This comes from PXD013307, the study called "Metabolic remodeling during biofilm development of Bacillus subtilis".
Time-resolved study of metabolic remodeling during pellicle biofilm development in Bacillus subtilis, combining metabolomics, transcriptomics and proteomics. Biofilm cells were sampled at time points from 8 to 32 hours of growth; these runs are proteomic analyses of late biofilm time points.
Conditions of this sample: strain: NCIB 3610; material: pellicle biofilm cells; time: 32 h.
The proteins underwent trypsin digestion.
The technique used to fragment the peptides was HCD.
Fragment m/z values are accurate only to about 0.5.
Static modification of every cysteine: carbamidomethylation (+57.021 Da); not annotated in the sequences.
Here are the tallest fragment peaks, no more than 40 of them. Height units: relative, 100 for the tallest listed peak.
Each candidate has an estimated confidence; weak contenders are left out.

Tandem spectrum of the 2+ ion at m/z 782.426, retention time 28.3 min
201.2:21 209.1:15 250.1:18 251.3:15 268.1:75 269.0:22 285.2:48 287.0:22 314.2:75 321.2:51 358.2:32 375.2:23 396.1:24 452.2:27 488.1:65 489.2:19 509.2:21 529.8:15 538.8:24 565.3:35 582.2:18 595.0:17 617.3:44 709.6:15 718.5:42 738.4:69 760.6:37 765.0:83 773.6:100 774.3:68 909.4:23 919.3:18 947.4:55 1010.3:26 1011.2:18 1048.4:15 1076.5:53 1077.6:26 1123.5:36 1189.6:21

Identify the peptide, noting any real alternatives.
KRGVLTYEEIAER
ID confidence: 99%
Other contenders: none

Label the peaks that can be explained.
268.1 is b(2)-NH3, 285.2 is b(2), 287.0 is y(2)-NH3, 314.2 is a(3), 375.2 is y(3), 488.1 is y(4), 489.2 is y(4) iso1, 538.8 is b(9) 2+, 617.3 is y(5), 709.6 is y(12)-H2O 2+, 718.5 is y(12) 2+, 773.6 is prec-H2O 2+, 774.3 is prec-NH3 2+, 909.4 is y(7), 947.4 is b(8), 1010.3 is y(8), 1011.2 is y(8) iso1, 1076.5 is b(9), 1077.6 is b(9) iso1, 1123.5 is y(9), 1189.6 is b(10)

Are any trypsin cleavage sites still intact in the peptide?
Uncut after K1 and R2; total 2.

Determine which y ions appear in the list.
y3, y4, y5, y7, y8, y9 and y12.

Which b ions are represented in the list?
b2, b8, b9 and b10.

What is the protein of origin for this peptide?
RNA polymerase sigma factor SigA (sigA, P06224), residues 26 to 38.